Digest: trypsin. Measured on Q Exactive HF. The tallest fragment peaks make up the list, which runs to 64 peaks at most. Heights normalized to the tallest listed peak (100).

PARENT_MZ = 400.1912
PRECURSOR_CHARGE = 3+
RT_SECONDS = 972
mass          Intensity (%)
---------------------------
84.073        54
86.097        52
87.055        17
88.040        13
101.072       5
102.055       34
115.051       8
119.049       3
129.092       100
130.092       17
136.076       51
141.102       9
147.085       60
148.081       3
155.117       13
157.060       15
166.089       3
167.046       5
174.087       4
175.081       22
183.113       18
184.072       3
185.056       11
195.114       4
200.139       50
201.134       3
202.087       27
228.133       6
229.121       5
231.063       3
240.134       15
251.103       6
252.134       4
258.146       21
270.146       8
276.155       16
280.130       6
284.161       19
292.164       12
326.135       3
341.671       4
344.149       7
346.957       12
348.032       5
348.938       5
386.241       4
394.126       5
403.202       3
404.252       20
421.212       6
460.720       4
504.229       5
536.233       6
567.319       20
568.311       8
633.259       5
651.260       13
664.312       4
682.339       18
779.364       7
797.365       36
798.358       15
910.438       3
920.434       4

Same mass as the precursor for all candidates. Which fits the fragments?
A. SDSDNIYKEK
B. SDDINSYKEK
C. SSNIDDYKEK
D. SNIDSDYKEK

Answer: C
Matches (b and y ions) = 4 for A, 4 for B, 8 for C and 6 for D.

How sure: high, 99%
Ions assigned: imm(L/I) = 86.097, imm(Y) = 136.076, y6 = 797.365, imm(E) = 102.055, y2-H2O = 258.146, y3 = 404.252, y4 = 567.319, y4++ = 284.161, y5 = 682.339, imm(N) = 87.055, y2 = 276.155, b2-H2O = 157.060, imm(D) = 88.040, y6-H2O = 779.364, internal-DYKE = 536.233, y8-NH3++ = 504.229, internal-DDY = 394.126, y3-H2O = 386.241, y5++ = 341.671, y7 = 910.438